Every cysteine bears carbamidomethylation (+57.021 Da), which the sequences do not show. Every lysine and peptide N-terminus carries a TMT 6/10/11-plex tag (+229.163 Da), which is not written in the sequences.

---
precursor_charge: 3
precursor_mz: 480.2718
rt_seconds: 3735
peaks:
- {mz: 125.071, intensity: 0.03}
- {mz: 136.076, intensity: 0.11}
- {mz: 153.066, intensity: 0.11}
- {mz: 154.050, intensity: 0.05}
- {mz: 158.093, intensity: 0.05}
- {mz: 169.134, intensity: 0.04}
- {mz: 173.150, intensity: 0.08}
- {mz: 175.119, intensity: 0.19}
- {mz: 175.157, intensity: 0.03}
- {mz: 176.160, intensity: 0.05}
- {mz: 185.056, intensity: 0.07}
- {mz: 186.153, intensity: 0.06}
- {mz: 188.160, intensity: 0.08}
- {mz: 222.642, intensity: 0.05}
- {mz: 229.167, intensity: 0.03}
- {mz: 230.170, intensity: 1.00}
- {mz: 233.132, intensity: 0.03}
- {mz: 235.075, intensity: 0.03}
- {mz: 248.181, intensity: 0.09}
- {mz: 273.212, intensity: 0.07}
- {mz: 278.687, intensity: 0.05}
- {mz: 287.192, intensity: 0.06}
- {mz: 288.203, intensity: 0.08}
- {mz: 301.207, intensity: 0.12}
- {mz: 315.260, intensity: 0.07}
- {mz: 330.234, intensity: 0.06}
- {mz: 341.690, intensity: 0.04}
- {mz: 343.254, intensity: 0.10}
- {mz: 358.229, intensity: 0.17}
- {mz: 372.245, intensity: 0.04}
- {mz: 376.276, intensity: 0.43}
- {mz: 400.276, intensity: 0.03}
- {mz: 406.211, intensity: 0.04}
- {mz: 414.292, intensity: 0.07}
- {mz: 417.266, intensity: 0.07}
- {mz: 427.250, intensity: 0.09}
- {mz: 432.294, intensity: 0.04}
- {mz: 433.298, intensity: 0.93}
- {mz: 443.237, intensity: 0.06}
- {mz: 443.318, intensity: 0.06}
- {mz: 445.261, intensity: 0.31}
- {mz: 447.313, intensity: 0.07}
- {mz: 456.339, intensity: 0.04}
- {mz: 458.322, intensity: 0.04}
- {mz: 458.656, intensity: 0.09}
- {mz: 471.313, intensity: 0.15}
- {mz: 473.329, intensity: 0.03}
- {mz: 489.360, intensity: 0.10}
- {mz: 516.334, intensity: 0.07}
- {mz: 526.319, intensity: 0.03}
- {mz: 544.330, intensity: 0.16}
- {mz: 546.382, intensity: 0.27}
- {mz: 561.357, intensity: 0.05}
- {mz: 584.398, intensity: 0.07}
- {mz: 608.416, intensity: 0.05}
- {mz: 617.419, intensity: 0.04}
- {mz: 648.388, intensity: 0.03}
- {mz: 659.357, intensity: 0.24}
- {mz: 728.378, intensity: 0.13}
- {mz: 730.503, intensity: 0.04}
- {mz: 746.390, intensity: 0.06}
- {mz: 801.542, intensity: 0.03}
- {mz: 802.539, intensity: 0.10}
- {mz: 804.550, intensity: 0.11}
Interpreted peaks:
mz,ion
230.170,intact tag
433.298,y2
376.276,y1
445.261,b3
546.382,y3
659.357,b5
358.229,b2
544.330,b4
728.378,b6-18
301.207,b1
427.250,b3-18
516.334,a4
273.212,a1
417.266,a3
330.234,a2
746.390,b6
235.075,int(SM[Oxidation])
526.319,b4-18
Putative IDs:
- AGSVDSM[Oxidation]IGK (confidence 99%)
PTMs: oxidation on M7; Error: +2.3 ppm; Matched intensity: 59%; Backbone bonds with an ion: 9 of 9; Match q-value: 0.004; Observed mass: 1437.794 Da; Residues whose order the peaks leave open: none

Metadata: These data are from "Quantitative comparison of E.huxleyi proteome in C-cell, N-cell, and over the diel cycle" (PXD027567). The sample was prepared from Emiliania huxleyi. Peptides were generated by digestion with trypsin. How were the spectra acquired? On Q Exactive HF, using HCD.